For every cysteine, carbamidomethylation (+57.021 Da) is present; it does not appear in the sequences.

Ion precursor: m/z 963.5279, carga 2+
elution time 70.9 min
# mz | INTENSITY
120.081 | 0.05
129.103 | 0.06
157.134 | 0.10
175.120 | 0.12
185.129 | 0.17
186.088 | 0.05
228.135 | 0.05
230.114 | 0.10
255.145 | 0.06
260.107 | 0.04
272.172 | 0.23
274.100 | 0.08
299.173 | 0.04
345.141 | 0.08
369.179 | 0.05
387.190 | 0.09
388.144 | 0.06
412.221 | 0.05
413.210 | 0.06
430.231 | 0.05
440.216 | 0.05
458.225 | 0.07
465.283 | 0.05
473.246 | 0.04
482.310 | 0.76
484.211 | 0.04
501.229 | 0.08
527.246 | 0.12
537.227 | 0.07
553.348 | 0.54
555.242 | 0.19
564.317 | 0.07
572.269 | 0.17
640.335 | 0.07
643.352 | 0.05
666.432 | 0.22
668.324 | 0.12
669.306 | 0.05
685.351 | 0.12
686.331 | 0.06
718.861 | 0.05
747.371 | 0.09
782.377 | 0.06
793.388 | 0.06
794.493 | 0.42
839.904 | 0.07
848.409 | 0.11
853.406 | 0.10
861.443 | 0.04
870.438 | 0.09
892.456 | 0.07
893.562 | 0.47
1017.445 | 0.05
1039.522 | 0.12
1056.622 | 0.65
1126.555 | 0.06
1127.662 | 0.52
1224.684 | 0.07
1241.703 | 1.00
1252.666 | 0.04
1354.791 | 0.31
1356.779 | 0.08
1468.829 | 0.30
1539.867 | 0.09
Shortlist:
1. LASDANLNAYVQLAPLPR (firm, 99%)
Mods: none | Monoisotopic mass: 1925.0371 Da | Precursor error: +2.2 ppm | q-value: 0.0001 | Taxon: Danio rerio | Order taken from the database: L1-A2, S3-D4, P15-L16
Peak labels:
m/z 157.134: a2
m/z 175.120: y1
m/z 185.129: b2
m/z 186.088: AN internal
m/z 228.135: NL internal
m/z 255.145: y2-NH3
m/z 272.172: y2
m/z 299.173: ANL internal
m/z 345.141: ASDA internal
m/z 369.179: b4-H2O
m/z 387.190: b4
m/z 430.231: a5
m/z 440.216: b5-H2O
m/z 458.225: b5
m/z 465.283: y4-NH3
m/z 482.310: y4
m/z 553.348: y5
m/z 555.242: b6-NH3
m/z 572.269: b6
m/z 666.432: y6
m/z 668.324: b7-NH3
m/z 685.351: b7
m/z 782.377: b8-NH3
m/z 794.493: y7
m/z 853.406: b9-NH3
m/z 870.438: b9
m/z 893.562: y8
m/z 1056.622: y9
m/z 1127.662: y10
m/z 1224.684: y11-NH3
m/z 1241.703: y11
m/z 1354.791: y12
m/z 1468.829: y13
m/z 1539.867: y14

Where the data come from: Taxonomy: Danio rerio. The sample: material: gastrointestinal tract. Protein digestion was performed with trypsin. Acquisition: HCD on Q Exactive HF.